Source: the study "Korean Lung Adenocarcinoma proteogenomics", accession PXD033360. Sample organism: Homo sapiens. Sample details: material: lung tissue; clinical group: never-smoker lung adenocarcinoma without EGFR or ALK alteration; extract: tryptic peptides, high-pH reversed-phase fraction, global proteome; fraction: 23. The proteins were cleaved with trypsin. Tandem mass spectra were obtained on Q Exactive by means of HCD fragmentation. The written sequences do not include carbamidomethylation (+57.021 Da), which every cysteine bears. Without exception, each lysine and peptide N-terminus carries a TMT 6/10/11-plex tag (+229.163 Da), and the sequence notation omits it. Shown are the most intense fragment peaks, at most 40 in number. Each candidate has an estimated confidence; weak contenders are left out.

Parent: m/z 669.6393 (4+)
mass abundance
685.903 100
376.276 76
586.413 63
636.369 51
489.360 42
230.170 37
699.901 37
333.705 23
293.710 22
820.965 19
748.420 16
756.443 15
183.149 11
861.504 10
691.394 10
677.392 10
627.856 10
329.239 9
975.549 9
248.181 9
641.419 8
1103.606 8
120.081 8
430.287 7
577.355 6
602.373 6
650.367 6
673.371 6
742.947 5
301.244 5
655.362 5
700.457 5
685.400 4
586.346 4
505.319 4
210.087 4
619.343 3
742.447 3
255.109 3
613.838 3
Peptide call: VTFNGLNQM[+15.9949]IVIELGTNPLK
Certainty: 0.90
Modified residues: oxidation on M9
Formula: C115[13C]8H205N27[15N]2O34S
Calculated monoisotopic mass: 2674.5134 Da
Mass error: +5.5 ppm
Intensity explained: 49%
Protein match: Decorin (DCN, P07585)
Neutral mass: 2674.528 Da
Assignments: 120.081 [imm. F], 230.170 [whole tag], 293.710 [y3++], 301.244 [a1], 329.239 [b1], 376.276 [y1], 430.287 [b2], 489.360 [y2], 577.355 [b3], 586.413 [y3], 691.394 [b4], 700.457 [y4], 748.420 [b5], 861.504 [b6], 975.549 [b7], 1103.606 [b8]